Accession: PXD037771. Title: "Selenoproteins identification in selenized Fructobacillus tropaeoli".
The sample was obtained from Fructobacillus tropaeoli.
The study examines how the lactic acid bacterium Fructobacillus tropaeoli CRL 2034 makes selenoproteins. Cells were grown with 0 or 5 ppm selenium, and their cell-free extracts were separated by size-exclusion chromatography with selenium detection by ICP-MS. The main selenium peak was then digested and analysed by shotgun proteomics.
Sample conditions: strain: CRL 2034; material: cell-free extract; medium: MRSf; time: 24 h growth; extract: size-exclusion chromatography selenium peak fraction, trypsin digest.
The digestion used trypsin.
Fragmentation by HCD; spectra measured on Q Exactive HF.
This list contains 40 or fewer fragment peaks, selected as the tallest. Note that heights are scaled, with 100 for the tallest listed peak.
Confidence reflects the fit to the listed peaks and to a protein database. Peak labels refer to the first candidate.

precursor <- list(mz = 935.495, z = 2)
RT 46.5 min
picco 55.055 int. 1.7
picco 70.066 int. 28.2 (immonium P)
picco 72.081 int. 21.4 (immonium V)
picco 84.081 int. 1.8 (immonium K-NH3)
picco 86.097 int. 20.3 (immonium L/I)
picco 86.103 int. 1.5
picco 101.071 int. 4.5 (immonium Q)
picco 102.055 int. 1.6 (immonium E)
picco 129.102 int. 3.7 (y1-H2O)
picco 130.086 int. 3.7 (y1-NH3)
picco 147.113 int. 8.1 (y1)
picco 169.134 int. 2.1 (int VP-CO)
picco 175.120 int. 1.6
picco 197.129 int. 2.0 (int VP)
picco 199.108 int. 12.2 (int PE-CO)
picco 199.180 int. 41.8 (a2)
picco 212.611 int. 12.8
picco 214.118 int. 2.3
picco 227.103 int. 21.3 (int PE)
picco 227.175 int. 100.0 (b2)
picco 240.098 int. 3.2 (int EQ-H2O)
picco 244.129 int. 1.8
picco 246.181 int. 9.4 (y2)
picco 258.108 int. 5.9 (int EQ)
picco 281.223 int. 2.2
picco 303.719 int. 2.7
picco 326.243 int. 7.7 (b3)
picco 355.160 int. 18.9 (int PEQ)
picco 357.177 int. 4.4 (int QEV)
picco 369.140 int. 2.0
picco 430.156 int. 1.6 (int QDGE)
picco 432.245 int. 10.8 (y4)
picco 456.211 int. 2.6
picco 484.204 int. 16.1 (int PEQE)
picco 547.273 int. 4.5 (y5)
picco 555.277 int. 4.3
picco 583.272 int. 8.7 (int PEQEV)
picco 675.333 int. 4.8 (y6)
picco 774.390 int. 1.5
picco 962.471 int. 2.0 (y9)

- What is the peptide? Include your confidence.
  ILVPEQEVSTVQDGEVK [secure, 99%]

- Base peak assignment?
  The peak at m/z 227.175 is b2: the first 2 residues (IL), charge 1+.

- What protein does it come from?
  Transcription termination/antitermination protein NusG (nusG, A0ABN9YWE5), residues 55 to 71.